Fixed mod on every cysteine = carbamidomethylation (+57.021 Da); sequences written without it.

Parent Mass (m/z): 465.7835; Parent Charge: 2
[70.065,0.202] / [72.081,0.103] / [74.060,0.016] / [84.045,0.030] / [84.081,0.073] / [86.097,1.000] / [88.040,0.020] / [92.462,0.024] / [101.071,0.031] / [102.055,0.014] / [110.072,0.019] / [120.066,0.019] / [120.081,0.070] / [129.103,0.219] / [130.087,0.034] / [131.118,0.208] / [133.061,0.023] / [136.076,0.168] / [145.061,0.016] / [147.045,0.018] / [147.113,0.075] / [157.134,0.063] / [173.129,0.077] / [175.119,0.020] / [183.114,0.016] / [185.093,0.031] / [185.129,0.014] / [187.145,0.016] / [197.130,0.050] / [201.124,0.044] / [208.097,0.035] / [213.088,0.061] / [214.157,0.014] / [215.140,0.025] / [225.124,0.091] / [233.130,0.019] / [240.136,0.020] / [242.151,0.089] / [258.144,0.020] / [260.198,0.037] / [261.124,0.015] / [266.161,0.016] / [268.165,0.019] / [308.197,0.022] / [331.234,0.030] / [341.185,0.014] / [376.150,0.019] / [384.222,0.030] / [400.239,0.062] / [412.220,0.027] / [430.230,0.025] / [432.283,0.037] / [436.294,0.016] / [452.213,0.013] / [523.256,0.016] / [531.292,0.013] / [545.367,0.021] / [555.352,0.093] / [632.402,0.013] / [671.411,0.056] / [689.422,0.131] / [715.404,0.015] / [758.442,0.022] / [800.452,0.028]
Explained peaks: {"74.060": "imm(T)", "84.045": "imm(Q-NH3)", "84.081": "imm(K-NH3)", "86.097": "imm(L/I)", "101.071": "imm(Q)", "129.103": "y1-H2O", "130.087": "y1-NH3", "145.061": "internal GS", "147.113": "y1", "157.134": "internal AL-CO", "173.129": "internal SL-CO", "183.114": "internal SL-H2O", "185.129": "internal AL", "187.145": "internal LT-CO", "197.130": "internal LT-H2O", "201.124": "internal SL", "214.157": "a2", "215.140": "internal LT", "225.124": "b2-NH3", "240.136": "internal GSL-H2O", "242.151": "b2", "258.144": "internal GSL", "260.198": "y2", "331.234": "y3", "400.239": "y8-H2O^2", "432.283": "y4", "545.367": "y5", "632.402": "y6", "671.411": "y7-H2O", "689.422": "y7", "800.452": "y8-NH3"}
Potential peptides:
1. LQGSLTALK	99%
Theoretical neutral mass: 929.5546 Da | Error: -2.3 ppm | Backbone bonds with an ion: 7 of 8 | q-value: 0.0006 | Observed mass: 929.552 Da

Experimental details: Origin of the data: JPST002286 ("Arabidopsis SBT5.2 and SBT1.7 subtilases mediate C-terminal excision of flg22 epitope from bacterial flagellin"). Sample details: organism: Arabidopsis thaliana; strain: Columbia; material: submerged culture medium; genotype: wild type; medium: B5 liquid medium with 1% sucrose; extract: Lys-C/trypsin digest. Protein cleavage by trypsin. How were the spectra acquired? On Q Exactive, using HCD.